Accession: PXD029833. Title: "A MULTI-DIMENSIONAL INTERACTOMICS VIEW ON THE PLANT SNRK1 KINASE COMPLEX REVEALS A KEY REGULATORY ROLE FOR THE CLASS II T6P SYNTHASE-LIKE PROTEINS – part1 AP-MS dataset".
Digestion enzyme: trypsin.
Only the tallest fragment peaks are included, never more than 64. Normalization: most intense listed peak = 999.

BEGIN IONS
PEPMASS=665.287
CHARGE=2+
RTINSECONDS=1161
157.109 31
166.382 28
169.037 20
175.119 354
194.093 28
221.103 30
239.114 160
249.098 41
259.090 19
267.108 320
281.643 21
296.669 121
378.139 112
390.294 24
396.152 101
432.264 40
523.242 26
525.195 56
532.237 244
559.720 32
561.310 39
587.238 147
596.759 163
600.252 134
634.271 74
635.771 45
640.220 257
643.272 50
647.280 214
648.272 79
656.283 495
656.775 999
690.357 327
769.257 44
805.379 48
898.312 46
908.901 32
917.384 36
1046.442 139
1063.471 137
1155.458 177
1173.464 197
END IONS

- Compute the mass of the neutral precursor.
  1328.559 Da = 2 × (m/z − 1.00728).

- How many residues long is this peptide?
  10 residues.

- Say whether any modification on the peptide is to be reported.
  Modifications to report: none.

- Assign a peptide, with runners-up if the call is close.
  HEEEDEETRR, secure, 99%

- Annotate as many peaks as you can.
  656.775 [parent-NH3(2+)], 656.283 [parent-H2O(2+)], 175.119 [y1], 690.357 [y5], 267.108 [b2], 640.220 [b5], 532.237 [y8(2+)], 1155.458 [b9], 596.759 [y9(2+)], 239.114 [a2], 1046.442 [y8-NH3], 1063.471 [y8], 378.139 [b3-H2O], 396.152 [b3], 525.195 [b4], 805.379 [y6], 898.312 [b7], 769.257 [b6], 249.098 [b2-H2O], 432.264 [y3], 561.310 [y4], 917.384 [y7-NH3], 157.109 [y1-H2O]